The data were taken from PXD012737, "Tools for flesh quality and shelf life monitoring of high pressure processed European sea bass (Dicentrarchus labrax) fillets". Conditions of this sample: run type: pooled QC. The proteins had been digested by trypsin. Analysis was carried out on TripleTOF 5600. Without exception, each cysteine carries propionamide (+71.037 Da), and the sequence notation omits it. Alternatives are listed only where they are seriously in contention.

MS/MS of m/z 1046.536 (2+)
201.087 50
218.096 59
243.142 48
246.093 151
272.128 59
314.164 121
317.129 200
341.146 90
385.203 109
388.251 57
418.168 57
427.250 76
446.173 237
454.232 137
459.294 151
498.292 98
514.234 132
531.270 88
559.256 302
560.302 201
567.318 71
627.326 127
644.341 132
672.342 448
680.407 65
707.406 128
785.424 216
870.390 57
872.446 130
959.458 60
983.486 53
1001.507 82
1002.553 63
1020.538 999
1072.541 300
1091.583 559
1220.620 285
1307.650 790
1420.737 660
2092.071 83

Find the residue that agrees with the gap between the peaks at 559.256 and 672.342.
For a gap of 113.086, the match is leucine or isoleucine (L/I), with residue mass 113.084.

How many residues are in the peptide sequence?
The peptide has 19 residues.

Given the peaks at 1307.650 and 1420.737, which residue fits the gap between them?
Spacing 113.087 -> leucine or isoleucine (L/I), residue mass 113.084.

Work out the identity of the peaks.
y3 +QLK (388.251), y4 +A (459.294), y6 +FT (707.406), y9 +PTD (1020.538), y10 +A (1091.583), y11 +E (1220.620), y12 +S (1307.650), y13 +I (1420.737), b2 +CA (246.093), b3 +A (317.129), b4 +E (446.173), b5 +L (559.256), b6 +I (672.342), b7 +I (785.424), b9 +SE (1001.507), b10 +A (1072.541), b9-18 (983.486), a2 (218.096), precursor (2092.071), AE internal (201.087)

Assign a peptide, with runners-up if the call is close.
CAAELIISEAPTDFTAQLK (near certain)

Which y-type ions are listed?
y3, y4, y6, y9, y10, y11, y12 and y13.